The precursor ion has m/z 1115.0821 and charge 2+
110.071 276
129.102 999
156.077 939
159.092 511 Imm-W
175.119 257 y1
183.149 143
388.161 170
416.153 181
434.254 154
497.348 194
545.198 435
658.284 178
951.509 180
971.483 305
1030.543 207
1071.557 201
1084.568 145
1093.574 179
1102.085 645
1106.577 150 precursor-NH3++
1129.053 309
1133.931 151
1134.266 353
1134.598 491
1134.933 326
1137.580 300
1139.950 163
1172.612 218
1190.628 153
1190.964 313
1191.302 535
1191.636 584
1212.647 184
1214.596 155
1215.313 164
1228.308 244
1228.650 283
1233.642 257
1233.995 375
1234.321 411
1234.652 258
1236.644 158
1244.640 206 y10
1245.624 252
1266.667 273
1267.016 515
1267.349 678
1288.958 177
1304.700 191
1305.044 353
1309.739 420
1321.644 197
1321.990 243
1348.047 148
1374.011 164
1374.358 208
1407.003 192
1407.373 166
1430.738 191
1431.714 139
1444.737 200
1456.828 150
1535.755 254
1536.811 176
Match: TDIISLGVGEPDFVTPWNIR
Chance of being right: 0.60
Alternatives: WLANGAQPSETVNSMIRKAR 0.10; none of these 0.30
The evidence is split between these peptides.
Observed mass: 2228.150 Da

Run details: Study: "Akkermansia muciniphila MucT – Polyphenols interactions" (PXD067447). Sampled organism(s): Akkermansia muciniphila ATCC BAA-835. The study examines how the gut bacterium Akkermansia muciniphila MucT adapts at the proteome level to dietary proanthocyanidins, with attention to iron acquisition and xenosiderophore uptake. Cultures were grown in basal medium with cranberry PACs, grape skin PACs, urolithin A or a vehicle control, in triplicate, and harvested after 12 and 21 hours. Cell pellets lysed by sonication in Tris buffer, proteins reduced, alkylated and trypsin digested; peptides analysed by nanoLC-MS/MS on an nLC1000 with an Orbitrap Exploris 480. Sample conditions: strain: MucT (ATCC BAA-835); material: cells; medium: basal medium; treatment: vehicle control; time: 12 h. Proteolysis was carried out with trypsin. Recorded with HCD fragmentation (instrument: Orbitrap Exploris 480).